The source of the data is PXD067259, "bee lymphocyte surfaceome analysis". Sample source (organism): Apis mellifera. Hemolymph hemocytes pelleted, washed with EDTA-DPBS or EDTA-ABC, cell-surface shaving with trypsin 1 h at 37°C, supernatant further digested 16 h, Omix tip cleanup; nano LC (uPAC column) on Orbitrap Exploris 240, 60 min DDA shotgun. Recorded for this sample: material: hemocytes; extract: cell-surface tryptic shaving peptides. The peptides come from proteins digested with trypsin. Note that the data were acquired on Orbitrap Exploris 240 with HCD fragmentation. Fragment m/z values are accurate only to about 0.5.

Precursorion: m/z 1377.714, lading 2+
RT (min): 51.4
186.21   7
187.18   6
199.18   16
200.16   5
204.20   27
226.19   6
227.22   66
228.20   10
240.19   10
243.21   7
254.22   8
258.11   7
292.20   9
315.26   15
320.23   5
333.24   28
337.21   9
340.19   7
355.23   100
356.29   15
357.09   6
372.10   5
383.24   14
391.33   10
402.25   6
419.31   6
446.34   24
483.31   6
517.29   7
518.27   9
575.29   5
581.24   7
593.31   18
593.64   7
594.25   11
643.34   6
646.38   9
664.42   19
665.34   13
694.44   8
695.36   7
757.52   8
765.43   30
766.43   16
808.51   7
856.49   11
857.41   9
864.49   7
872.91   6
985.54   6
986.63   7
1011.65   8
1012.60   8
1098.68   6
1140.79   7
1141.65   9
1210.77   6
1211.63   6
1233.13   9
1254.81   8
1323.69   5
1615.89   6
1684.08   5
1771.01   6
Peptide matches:
* YKPEKPEISSENVLEFVTAFIEGK [99%]
Modified residues: none
Calculated mass: 2753.4164 Da
Backbone bonds with an ion: 13 of 23
Source protein: Protein disulfide-isomerase (LOC551435, A0A7M7SQD3)
Residues: 325-348
Annotation: 186.21: y2-H2O | 204.20: y2 | 292.20: b2 | 315.26: y3-H2O | 333.24: y3 | 372.10: b3-NH3 | 446.34: y4 | 518.27: b4 | 575.29: y5-H2O | 593.31: y5 | 646.38: b5 | 664.42: y6 | 765.43: y7 | 766.43: y7 13C | 864.49: y8 | 985.54: b8 | 1011.65: y9 | 1140.79: y10 | 1141.65: b10-H2O | 1211.63: b21++